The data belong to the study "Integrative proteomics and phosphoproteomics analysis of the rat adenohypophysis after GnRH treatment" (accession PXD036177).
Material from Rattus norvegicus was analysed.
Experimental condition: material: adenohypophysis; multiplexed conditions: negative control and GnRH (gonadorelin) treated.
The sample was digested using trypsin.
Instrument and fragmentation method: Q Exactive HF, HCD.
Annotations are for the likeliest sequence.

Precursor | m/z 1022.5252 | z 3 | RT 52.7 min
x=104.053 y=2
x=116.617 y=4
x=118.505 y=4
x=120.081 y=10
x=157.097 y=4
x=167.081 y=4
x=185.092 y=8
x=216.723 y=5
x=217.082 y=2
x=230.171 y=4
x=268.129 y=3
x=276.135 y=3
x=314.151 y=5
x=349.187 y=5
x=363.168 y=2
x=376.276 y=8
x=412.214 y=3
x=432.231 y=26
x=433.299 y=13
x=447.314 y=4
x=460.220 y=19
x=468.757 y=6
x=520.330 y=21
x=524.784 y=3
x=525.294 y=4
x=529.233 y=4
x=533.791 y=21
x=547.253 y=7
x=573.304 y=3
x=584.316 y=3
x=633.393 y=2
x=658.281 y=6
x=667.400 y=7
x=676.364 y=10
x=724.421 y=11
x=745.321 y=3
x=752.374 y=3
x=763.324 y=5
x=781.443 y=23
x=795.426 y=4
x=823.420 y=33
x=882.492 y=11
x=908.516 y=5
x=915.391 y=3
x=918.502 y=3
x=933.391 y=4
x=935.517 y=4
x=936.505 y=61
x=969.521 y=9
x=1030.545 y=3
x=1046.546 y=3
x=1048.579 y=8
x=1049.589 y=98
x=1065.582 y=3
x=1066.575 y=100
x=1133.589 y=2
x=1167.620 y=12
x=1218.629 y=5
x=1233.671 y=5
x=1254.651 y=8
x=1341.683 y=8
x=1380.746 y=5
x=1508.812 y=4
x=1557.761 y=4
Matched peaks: 376.276 y1 +K(tmt) | 433.299 y2 +G | 520.330 y3 +S | 667.400 y4 +F | 724.421 y5 +G | 781.443 y6 +G | 882.492 y7 +T | 969.521 y8 +S | 1066.575 y9 +P | 533.791 y9++ | 1167.620 y10 +T | 584.316 y10++ | 1254.651 y11 +S | 1341.683 y12 +S | 1557.761 y14 +SE | 432.231 b2 +(tmt)-SD | 823.420 b5 +PFF | 936.505 b6 +I | 1049.589 b7 +L | 1233.671 b9 +PS | 1380.746 b10 +F | 1508.812 b11 +Q | 524.784 y9-H2O++ | 918.502 b6-H2O | 795.426 a5 | 908.516 a6 | 157.097 internal-PS-CO | 167.081 internal-PS-H2O | 185.092 internal-PS | 217.082 internal-SE | 276.135 internal-FQ | 363.168 internal-SFQ | 460.220 internal-PSFQ | 547.253 internal-PSFQS | 120.081 Imm-F | 230.171 whole tag
Interpretation: (tmt)-SDPFFILPSFQSESSTPSTGGFSGK(tmt)
Reliability: 0.99
Calculated monoisotopic mass: 3064.5435 Da | Precursor mass error: +3.3 ppm | Residues the ladder does not order: S1-D2, P3-F5, P8-S9, S12-E13